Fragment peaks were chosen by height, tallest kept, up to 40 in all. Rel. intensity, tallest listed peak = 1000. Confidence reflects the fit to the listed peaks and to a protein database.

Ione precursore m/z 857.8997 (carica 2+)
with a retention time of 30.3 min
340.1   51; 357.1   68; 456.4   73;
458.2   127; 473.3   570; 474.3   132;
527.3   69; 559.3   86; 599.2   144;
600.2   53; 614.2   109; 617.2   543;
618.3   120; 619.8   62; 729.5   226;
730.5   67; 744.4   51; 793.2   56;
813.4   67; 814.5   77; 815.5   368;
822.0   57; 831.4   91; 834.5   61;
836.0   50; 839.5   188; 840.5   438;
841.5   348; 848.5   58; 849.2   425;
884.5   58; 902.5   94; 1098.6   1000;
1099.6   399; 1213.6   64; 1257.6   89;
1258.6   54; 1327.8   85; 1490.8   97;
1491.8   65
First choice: HSYNDPVASNATPEGR
Confidence in the match: firm
Other possibilities: n/a
Calculated mass: 1713.7707 Da
Error: +8.3 ppm
Cleavages seen: 9 of 15
Matched peaks:
458.2	y4
559.3	y5 +T
744.4	y7 +NA
831.4	y8 +S
902.5	y9 +A
1098.6	y11 +PV
1213.6	y12 +D
1327.8	y13 +N
1490.8	y14 +Y
617.2	b5
813.4	b7 +PV
1257.6	b12
814.5	y8-NH3
599.2	b5-H2O
849.2	p-H2O++
618.3	b5 M+1
1099.6	y11 M+1
1258.6	b12 M+1
1491.8	y14 M+1

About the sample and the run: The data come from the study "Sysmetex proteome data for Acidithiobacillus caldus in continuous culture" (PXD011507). Organism: Acidithiobacillus caldus. Conditions of this sample: strain: DSM 8584; genome: GCF_000175575.2; setting: axenic continuous culture, 38 °C; medium: Mackintosh basal salt medium with 5 mM potassium tetrathionate, pH 2.0. The enzyme used for digestion was trypsin. MS instrument: LTQ Orbitrap Elite | fragmentation: CID. Fragment masses are of low resolution, good to about 0.5 m/z.